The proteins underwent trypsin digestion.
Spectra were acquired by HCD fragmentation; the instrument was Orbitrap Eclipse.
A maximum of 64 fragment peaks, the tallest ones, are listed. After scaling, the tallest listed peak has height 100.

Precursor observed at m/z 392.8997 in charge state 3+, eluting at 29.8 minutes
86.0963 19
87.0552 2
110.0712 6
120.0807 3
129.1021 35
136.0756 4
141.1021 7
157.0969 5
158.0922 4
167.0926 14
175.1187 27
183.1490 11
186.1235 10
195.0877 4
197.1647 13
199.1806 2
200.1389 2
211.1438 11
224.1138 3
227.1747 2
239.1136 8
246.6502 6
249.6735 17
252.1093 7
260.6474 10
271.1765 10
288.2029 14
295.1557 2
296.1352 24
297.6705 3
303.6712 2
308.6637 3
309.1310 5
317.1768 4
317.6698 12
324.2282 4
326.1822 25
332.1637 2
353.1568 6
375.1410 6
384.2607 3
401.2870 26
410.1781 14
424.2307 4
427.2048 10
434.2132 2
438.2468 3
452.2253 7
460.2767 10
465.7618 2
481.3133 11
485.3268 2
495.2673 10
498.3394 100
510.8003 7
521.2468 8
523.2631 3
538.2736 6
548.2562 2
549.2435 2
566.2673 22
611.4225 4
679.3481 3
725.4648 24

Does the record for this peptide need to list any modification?
Modified: yes (carbamidomethylation on H4).

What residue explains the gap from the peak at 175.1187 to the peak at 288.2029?
Taking the difference yields 113.0842, in agreement with leucine or isoleucine (L/I), residue mass 113.0841.

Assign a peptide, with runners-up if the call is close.
GVTH(+57.02)NIPLLR (90%)

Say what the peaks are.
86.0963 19 imm. L/I
87.0552 2 imm. N
110.0712 6 imm. H
120.0807 3 unknown
129.1021 35 a2+
136.0756 4 unknown
141.1021 7 unknown
157.0969 5 b2+
158.0922 4 y1-NH3+
167.0926 14 unknown
175.1187 27 y1+
183.1490 11 IP-CO internal
186.1235 10 unknown
195.0877 4 unknown
197.1647 13 unknown
199.1806 2 LL-CO internal
200.1389 2 unknown
211.1438 11 IP internal
224.1138 3 unknown
227.1747 2 LL internal
239.1136 8 unknown
246.6502 6 unknown
249.6735 17 y4++
252.1093 7 unknown
260.6474 10 unknown
271.1765 10 y2-NH3+
288.2029 14 y2+
295.1557 2 unknown
296.1352 24 TH(+57.02) internal
297.6705 3 unknown
303.6712 2 unknown
308.6637 3 unknown
309.1310 5 H(+57.02)N internal
317.1768 4 unknown
317.6698 12 unknown
324.2282 4 IPL internal
326.1822 25 unknown
332.1637 2 unknown
353.1568 6 unknown
375.1410 6 unknown
384.2607 3 y3-NH3+
401.2870 26 y3+
410.1781 14 TH(+57.02)N internal
424.2307 4 a4+
427.2048 10 unknown
434.2132 2 b4-H2O+
438.2468 3 unknown
452.2253 7 b4+
460.2767 10 y7++
465.7618 2 unknown
481.3133 11 y4-NH3+
485.3268 2 unknown
495.2673 10 unknown
498.3394 100 y4+
510.8003 7 y8++
521.2468 8 unknown
523.2631 3 TH(+57.02)NI internal
538.2736 6 a5+
548.2562 2 b5-H2O+
549.2435 2 b5-NH3+
566.2673 22 b5+
611.4225 4 y5+
679.3481 3 b6+
725.4648 24 y6+